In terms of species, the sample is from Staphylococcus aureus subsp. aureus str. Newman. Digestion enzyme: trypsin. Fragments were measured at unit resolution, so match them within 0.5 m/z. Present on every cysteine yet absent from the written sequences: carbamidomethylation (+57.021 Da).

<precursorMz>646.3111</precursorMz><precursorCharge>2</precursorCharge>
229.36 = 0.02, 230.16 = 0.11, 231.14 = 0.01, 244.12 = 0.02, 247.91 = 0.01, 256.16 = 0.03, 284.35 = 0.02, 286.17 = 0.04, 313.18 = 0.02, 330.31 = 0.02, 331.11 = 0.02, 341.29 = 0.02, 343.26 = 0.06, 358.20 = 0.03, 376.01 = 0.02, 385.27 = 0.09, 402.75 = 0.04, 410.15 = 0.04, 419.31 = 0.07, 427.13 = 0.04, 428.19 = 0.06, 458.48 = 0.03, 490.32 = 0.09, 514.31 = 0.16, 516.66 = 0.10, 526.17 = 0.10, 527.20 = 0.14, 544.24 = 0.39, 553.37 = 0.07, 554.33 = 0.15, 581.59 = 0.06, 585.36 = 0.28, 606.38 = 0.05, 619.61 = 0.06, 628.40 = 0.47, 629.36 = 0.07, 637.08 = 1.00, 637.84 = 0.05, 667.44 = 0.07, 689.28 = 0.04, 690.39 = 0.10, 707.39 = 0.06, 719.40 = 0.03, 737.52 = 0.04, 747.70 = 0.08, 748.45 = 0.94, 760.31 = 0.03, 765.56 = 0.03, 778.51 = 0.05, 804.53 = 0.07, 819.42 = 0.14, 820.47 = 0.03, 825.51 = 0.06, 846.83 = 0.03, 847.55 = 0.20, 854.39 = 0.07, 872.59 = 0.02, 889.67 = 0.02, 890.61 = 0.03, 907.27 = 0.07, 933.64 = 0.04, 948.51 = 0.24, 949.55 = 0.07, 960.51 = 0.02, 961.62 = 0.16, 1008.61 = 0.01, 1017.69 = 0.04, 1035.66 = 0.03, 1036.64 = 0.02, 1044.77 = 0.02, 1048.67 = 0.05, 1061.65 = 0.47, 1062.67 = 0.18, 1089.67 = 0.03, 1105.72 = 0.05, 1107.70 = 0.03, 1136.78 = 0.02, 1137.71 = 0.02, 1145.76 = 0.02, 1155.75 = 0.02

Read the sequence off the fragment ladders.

Precursor m/z = 646.3111, charge = 2+, neutral mass = 1290.608 Da.

With water plus a proton (19.018) as the starting point, the y ladder from the C-terminus reads:
y2 284.35: +265.33 = a mass that would fit H + K/Q
y3 385.27: +100.92 = T
y4 514.31: +129.04 = E
y5 585.36: +71.05 = A
y6 748.45: +163.09 = Y
y7 847.55: +99.10 = V
y8 961.62: +114.07 = N
y9 1048.67: +87.05 = S
y10 1105.72: +57.05 = G
Spacing between the final y ion and MH+: 185.89 = a mass that would fit W, or A + D, or E + G, or S + V

b ladder as read from the N-terminus, with a proton (1.007) as the base:
b 244.12: +243.11 = a mass that would fit D + K/Q, or E + N, or G + W, or R + S
b 331.11: +86.99 = S
b 544.24: +213.13 = a mass that would fit G + R, or N + V
b 707.39: +163.15 = Y
b 778.51: +71.12 = A

Partial sequence: {185.89}GSNVYAET{265.33}.

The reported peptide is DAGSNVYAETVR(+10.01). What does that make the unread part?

DA weighs 186.064, for the gap of 185.89.
VR(+10.01) weighs 265.178, for the gap of 265.33.
The whole peptide comes to 1290.608 Da, against 1290.608 measured.

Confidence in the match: 0.99
Ion assignments: [(637.08, "parent-H2O^2"), (748.45, "y6"), (544.24, "b6"), (585.36, "y5"), (847.55, "y7"), (961.62, "y8"), (514.31, "y4"), (527.20, "b6-NH3"), (526.17, "b6-H2O"), (690.39, "b7-NH3"), (385.27, "y3"), (553.37, "y10^2"), (707.39, "b7"), (428.19, "b5-NH3"), (1105.72, "y10"), (1048.67, "y9"), (778.51, "b8"), (689.28, "b7-H2O"), (427.13, "b5-H2O"), (760.31, "b8-H2O"), (284.35, "y2"), (331.11, "b4"), (244.12, "b3"), (313.18, "b4-H2O")]